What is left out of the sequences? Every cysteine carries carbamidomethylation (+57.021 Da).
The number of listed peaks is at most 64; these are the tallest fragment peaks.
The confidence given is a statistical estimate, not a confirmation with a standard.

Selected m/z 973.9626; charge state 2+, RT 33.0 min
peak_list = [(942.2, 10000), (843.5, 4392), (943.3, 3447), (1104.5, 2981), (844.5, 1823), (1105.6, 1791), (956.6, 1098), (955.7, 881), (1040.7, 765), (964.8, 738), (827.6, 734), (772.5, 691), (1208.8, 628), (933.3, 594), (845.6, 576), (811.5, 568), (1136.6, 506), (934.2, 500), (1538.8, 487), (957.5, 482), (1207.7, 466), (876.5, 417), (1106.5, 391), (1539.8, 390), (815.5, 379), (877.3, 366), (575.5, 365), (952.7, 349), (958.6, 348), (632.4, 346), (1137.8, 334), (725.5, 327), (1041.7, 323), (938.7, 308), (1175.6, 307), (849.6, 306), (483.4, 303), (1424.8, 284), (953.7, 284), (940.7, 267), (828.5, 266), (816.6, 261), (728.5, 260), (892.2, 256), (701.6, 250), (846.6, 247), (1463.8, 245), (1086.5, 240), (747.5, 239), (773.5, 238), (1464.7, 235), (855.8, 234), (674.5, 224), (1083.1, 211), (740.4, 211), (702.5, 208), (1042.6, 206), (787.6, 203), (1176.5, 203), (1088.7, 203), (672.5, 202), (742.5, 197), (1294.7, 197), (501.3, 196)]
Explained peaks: 843.5 (b_8) | 1104.5 (y_10) | 844.5 (b_8 isotope) | 1105.6 (y_10 isotope) | 772.5 (b_7) | 811.5 (y_7) | 1136.6 (b_11) | 1538.8 (b_15) | 1207.7 (b_12) | 1539.8 (b_15 isotope) | 815.5 (a_8) | 1137.8 (b_11 isotope) | 1175.6 (y_11) | 483.4 (b_4-H2O) | 940.7 (b_9) | 1086.5 (y_10-H2O) | 773.5 (b_7 isotope) | 740.4 (y_6) | 1176.5 (y_11 isotope) | 1294.7 (b_13) | 501.3 (b_4)
First choice: RQSESIAAPPVASEDM(+15.99)DK
Confidence: very high, 99%
Other possibilities: none found
PTMs: oxidation on M16
Calculated mass: 1945.9051 Da
Mass error: +2.8 ppm
Intensity explained: 37%
Cleavages seen: 8 of 17
Source protein: DmX-like protein 2 (Dmxl2, Q8BPN8)
Taxon: Mus musculus
Precursor neutral mass: 1945.911 Da
Residues whose order the peaks leave open: R1-E4, S5-A7, P10-V11, E14-D15, M16-K18

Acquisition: This one is from Mus musculus. Recorded for this sample: run type: fraction series; material: brain; extract: whole proteome, in-gel tryptic digest; fraction: 2. Digestion of the proteins employed trypsin. Mass spectrometer: LTQ Orbitrap. Fragmentation method: CID. Expect fragment mass errors of up to 0.5 m/z.